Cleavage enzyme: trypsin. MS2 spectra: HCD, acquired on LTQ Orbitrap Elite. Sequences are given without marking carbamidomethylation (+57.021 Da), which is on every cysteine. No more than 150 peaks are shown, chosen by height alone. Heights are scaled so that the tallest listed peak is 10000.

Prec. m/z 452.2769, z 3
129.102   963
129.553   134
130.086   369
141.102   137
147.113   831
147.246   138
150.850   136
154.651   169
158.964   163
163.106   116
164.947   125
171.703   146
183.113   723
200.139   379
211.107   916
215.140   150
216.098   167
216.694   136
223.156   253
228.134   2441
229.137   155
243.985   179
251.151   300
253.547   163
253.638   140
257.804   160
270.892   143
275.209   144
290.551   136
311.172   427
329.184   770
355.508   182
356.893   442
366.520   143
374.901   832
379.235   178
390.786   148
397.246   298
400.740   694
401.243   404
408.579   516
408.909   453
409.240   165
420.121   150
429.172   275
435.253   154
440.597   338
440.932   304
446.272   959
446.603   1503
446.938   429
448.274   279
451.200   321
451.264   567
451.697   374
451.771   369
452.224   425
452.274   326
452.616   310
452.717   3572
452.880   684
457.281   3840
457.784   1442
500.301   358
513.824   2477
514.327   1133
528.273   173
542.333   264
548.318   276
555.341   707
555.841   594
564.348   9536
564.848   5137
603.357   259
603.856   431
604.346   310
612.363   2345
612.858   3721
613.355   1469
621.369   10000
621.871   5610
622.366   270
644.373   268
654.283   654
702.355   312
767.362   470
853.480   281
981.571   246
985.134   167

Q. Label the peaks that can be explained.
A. 147.113 (y1); 275.209 (y2); 644.373 (y6); 400.740 (y7^2); 457.281 (y8^2); 513.824 (y9^2); 564.348 (y10^2); 621.369 (y11^2); 228.134 (b2); 329.184 (b3); 129.102 (y1-H2O); 130.086 (y1-NH3); 448.274 (y8-H2O^2); 612.363 (y11-H2O^2); 612.858 (y11-NH3^2); 211.107 (b2-NH3); 311.172 (b3-H2O); 200.139 (a2); 446.272 (precursor-H2O^3); 446.603 (precursor-NH3^3); 452.274 (precursor^3); 215.140 (internal-TL); 216.098 (internal-NT); 229.137 (b2 iso1); 401.243 (y7^2 iso1); 446.938 (precursor-NH3^3 iso1); 457.784 (y8^2 iso1); 514.327 (y9^2 iso1); 564.848 (y10^2 iso1); 613.355 (y11-NH3^2 iso1); 621.871 (y11^2 iso1)

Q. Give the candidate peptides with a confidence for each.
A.
1. INTLIRPNGTKK [99%]

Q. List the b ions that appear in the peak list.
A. b2 and b3.